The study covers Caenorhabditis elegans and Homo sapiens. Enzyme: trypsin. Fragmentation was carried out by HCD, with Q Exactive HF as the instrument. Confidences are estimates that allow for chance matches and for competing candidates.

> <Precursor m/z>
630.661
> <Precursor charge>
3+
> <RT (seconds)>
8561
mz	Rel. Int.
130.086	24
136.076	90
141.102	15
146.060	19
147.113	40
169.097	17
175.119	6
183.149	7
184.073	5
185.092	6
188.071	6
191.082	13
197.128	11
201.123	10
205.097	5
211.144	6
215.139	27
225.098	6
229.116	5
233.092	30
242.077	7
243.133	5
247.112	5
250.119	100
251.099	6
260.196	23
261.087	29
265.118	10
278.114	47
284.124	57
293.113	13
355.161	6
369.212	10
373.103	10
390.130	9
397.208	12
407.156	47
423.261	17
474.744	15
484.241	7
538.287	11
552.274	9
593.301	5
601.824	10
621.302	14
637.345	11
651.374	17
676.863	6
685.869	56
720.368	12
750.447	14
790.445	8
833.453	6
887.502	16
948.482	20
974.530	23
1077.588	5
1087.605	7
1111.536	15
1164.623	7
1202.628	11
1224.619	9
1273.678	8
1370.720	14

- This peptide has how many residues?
  Residues: 16.

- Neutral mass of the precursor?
  Take the m/z, subtract 1.00728, multiply what remains by 3, and you get 1888.961 Da.

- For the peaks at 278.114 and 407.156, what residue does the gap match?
  The distance between the peaks is 129.042, which fits the residue mass of glutamate (E), 129.043.

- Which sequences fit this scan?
  NYEIPADLSHVLDYLK, 0.99

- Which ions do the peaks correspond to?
  130.086 y1-NH3, 136.076 imm. Y, 141.102 int. PA-CO, 147.113 y1, 169.097 int. PA, 183.149 int. IP-CO, 201.123 int. LS, 211.144 int. IP, 215.139 int. EI-CO, 225.098 int. SH, 229.116 int. DL, 243.133 int. EI, 250.119 a2, 260.196 y2, 261.087 b2-NH3, 265.118 int. YE-CO, 278.114 b2, 284.124 int. PAD, 293.113 int. YE, 390.130 b3-NH3, 397.208 int. IPAD, 407.156 b3, 423.261 y3, 484.241 int. PADLS, 538.287 y4, 601.824 y10^2, 621.302 int. PADLSH, 637.345 y11^2, 651.374 y5, 676.863 y12-H2O^2, 685.869 y12^2, 750.447 y6, 887.502 y7, 974.530 y8, 1087.605 y9, 1202.628 y10, 1273.678 y11, 1370.720 y12